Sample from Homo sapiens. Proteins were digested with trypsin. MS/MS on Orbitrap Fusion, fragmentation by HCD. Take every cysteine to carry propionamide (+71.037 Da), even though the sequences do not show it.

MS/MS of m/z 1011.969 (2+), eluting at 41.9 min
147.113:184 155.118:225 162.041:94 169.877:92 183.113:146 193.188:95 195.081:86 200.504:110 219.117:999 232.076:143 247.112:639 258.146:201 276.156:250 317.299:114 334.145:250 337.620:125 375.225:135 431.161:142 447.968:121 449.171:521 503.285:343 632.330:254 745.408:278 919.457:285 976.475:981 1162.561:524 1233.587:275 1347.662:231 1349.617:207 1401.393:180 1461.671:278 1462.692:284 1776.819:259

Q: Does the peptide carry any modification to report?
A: Yes. What should be reported: oxidation on M1.

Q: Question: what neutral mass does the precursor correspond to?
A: (m/z − 1.00728) × 2 = 2021.923 Da.

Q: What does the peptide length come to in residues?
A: 17 residues long.

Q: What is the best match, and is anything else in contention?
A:
  M(ox)VSDINNAWGCLEQVEK, probability 99%

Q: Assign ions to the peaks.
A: 147.113: y1+, 183.113: b2-CH4SO+, 219.117: a2+, 232.076: int. GC, 247.112: b2+, 258.146: y2-H2O+, 276.156: y2+, 334.145: b3+, 375.225: y3+, 431.161: b4-H2O+, 449.171: b4+, 503.285: y4+, 632.330: y5+, 745.408: y6+, 919.457: y7+, 976.475: y8+, 1162.561: y9+, 1233.587: y10+, 1461.671: y12+, 1776.819: y15+